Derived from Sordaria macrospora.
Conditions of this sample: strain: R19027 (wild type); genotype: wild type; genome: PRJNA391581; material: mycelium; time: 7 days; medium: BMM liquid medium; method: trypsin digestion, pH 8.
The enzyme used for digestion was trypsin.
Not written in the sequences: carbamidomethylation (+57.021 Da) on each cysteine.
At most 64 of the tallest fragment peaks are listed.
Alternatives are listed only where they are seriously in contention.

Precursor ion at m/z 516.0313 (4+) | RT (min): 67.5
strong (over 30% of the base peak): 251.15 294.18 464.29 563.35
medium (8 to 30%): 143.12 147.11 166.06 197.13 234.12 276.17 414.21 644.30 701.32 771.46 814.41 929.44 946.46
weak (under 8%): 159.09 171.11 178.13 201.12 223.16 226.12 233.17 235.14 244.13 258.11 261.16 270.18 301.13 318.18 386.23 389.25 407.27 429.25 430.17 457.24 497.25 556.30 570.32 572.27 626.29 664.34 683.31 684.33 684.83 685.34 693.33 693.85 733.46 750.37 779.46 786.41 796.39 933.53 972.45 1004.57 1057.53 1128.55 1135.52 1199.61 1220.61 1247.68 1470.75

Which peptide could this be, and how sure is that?
LHYTEGIDKAAEGLVGIFK
How sure: very high

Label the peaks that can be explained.
int GI-CO = 143.12 | y1 = 147.11 | int GI = 171.11 | a2 = 223.16 | int IF-CO = 233.17 | int DK = 244.13 | b2 = 251.15 | int AEG = 258.11 | int IF = 261.16 | int GLV = 270.18 | y2-H2O = 276.17 | y2 = 294.18 | int HY = 301.13 | int GIF = 318.18 | y3-H2O = 389.25 | y3 = 407.27 | b3 = 414.21 | y4 = 464.29 | b4-H2O = 497.25 | y5 = 563.35 | b5-H2O = 626.29 | b5 = 644.30 | b6-H2O = 683.31 | b13-H2O²⁺ = 684.33 | b13-NH3²⁺ = 684.83 | b13²⁺ = 693.33 | b6 = 701.32 | y7 = 733.46 | a7 = 786.41 | b7-H2O = 796.39 | b7 = 814.41 | b8 = 929.44 | y9 = 933.53 | y10 = 1004.57 | b9 = 1057.53 | b10 = 1128.55 | b11 = 1199.61 | y12 = 1247.68

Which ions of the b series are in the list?
b2, b3, b5, b6, b7, b8, b9, b10, b11 and b13.

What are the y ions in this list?
y1, y2, y3, y4, y5, y7, y9, y10 and y12.

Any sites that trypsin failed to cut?
1 in total, after K9.

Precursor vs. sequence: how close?
By calculation the m/z is 516.0308, which means an error of +0.9 ppm.